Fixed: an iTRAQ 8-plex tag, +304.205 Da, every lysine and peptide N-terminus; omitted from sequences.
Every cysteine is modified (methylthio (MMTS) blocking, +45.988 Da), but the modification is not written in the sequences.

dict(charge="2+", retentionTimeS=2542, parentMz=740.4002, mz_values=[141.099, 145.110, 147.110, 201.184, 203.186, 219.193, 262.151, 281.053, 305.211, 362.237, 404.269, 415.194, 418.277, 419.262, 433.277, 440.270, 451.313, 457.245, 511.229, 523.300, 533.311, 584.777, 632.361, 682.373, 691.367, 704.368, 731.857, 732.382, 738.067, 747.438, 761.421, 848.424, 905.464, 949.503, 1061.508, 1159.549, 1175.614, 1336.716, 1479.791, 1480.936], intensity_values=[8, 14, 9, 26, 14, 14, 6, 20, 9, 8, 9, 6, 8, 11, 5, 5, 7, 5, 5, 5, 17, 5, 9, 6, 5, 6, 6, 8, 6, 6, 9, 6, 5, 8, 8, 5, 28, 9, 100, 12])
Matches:
1. NNWEVSALSR 0.90
Calculated mass: 1478.7784 Da
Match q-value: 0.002
Protein: DNA-dependent protein kinase catalytic subunit (PRKDC, P78527)
Residues: 811-820
Organism: Homo sapiens
Observed mass: 1478.786 Da
Stretches of unproven order: N2-W3, S6-L8, S9-R10
Matched peaks: 262.151 = y2 +SR, 533.311 = y5 +SAL, 632.361 = y6 +V, 761.421 = y7 +E, 419.262 = b1 +N, 848.424 = b4 +NWE, 1479.791 = p

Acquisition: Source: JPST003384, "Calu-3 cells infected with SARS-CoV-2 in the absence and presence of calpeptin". The biological source of the sample is Homo sapiens. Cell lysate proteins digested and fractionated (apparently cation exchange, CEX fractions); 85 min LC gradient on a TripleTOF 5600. Sample details: strain: Calu-3; material: cells. The digest was prepared with trypsin. Instrument for these spectra: TripleTOF 5600.